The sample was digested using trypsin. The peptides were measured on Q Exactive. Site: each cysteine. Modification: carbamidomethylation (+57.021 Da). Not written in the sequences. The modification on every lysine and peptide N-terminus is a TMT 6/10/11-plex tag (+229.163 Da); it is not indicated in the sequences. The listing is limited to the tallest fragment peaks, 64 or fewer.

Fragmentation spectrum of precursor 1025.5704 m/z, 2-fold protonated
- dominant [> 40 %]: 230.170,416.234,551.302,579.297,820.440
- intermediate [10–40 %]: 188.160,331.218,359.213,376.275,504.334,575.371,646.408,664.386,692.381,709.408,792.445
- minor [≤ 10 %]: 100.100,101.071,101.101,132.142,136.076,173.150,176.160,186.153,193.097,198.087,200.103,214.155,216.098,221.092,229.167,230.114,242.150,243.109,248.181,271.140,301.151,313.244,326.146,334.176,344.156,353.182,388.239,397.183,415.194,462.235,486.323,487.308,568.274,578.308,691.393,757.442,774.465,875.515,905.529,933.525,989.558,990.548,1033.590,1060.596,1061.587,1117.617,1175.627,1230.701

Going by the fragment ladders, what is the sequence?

The neutral mass calculated from the precursor m/z 1025.5704 and charge 2+ is 2049.126 Da.

Reading the y ions from the C-terminus, with water plus a proton (19.018) as the start:
y1 376.275: +357.257 = K(+229.16)
y2 504.334: +128.059 = Q
y3 575.371: +71.037 = A
y4 646.408: +71.037 = A
y5 774.465: +128.057 = Q
y6 875.515: +101.050 = T
y7 989.558: +114.043 = N
y8 1060.596: +71.038 = A
y9 1117.617: +57.021 = G
y10 1230.701: +113.084 = L/I
Interval from the last y ion to the full peptide (MH+): 819.43 = a gap, left open

From a start of one proton (1.007), the b ions read from the N-terminal end:
b1 359.213: +358.206 = E with the terminal +229.16
b2 416.234: +57.021 = G
b3 579.297: +163.063 = Y
b4 692.381: +113.084 = L/I
b5 820.440: +128.059 = Q
b6 933.525: +113.085 = L/I
b7 990.548: +57.023 = G
b8 1061.587: +71.039 = A
b9 1175.627: +114.040 = N

The match is the peptide EGYLQIGANTQAAQK. Its calculated mass is 2049.126 Da. Caveat: nothing in these steps tells L from I.

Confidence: confident
Annotation:
101.07,immonium Q
136.08,immonium Y
193.10,int GY-CO
198.09,int NT-H2O
200.10,int QA
214.16,int LQ-CO
216.10,int NT
221.09,int GY
230.11,int TQ
230.17,intact tag
242.15,int LQ
243.11,int GAN
271.14,int QAA
301.15,int TQA
326.15,int NTQ-H2O
331.22,a_1
334.18,int GYL
344.16,int NTQ
359.21,b_1
376.28,y_1
388.24,a_2
415.19,int ANTQ
416.23,b_2
462.24,int GYLQ
486.32,y_2-H2O
487.31,y_2-NH3
504.33,y_2
551.30,a_3
575.37,y_3
579.30,b_3
646.41,y_4
664.39,a_4
692.38,b_4
757.44,y_5-NH3
774.47,y_5
792.45,a_5
820.44,b_5
875.52,y_6
905.53,a_6
933.53,b_6
989.56,y_7
990.55,b_7
1033.59,a_8
1060.60,y_8
1061.59,b_8
1117.62,y_9
1175.63,b_9
1230.70,y_10